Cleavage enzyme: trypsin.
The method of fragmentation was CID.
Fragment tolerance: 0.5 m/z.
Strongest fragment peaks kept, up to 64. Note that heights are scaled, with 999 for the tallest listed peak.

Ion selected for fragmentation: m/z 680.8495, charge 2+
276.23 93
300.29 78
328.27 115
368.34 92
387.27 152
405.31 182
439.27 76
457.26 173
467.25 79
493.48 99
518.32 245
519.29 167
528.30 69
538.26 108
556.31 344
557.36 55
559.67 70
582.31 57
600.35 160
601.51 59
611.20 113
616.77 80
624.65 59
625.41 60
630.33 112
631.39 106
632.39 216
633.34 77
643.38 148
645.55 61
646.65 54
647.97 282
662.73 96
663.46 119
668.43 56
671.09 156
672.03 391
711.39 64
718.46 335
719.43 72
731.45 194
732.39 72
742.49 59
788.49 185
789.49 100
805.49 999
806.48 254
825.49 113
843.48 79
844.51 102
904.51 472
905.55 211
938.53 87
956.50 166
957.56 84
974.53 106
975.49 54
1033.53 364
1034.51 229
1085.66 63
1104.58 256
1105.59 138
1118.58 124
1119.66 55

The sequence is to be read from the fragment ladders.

From precursor m/z 680.8495 and charge 2+, the neutral mass comes to 1359.684 Da.

y ions in order from the C-terminus, measured from water plus a proton (19.018):
y2 276.23: +257.21 = a gap that may be A + W, or C(+57.02) + P, or E + K/Q, or R + T (this step gives no order)
y3 405.31: +129.08 = E
y4 519.29: +113.98 = N
y5 632.39: +113.10 = L/I
y6 731.45: +99.06 = V
y7 788.49: +57.04 = G
y8 974.53: +186.04 = W
y10 1118.58: +144.05 = a gap that may be G + S (this step gives no order)
MH+ exceeds the last y ion by 242.11, corresponding to a gap that may be E + L/I, or K/Q + N (this step gives no order)

b series, read from the N-terminus, starting from a proton (1.007):
b ion 300.29: +299.28 = a gap that may be L/I + W (this step gives no order)
b ion 387.27: +86.98 = S
b ion 630.33: +243.06 = a gap that may be D + K/Q, or E + N, or G + W, or R + S (this step gives no order)
b ion 956.50: +326.17 = tentatively Y + Y
b ion 1085.66: +129.16 = E
Gap from the last b ion to MH+ - H2O: 257.02 = a gap that may be A + W, or C(+57.02) + P, or E + K/Q, or R + T (this step gives no order)

b 300.29 plus y 1118.58 differs from the neutral mass plus two protons by 57.17 = G

These steps get as far as <242.11>GSWGVLNE<257.21>, leaving the gaps open. Any L could be I.

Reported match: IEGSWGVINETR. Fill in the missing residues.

The gap of 242.11 is IE, calculated 242.127.
The gap of 257.21 is TR, calculated 257.149.
The whole peptide comes to 1359.678 Da, against 1359.684 measured.

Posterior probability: 99%
Fragment ions: 672.03 is prec-H2O^2; 632.39 is y5; 731.45 is y6; 788.49 is y7; 405.31 is y3; 519.29 is y4; 956.50 is b9; 387.27 is b4; 1118.58 is y10; 630.33 is b6; 974.53 is y8; 789.49 is y7 M+1; 276.23 is y2; 938.53 is b9-H2O; 300.29 is b3; 633.34 is y5 M+1; 732.39 is y6 M+1; 711.39 is b7-H2O; 1085.66 is b10; 1119.66 is y10 M+1; 975.49 is y8 M+1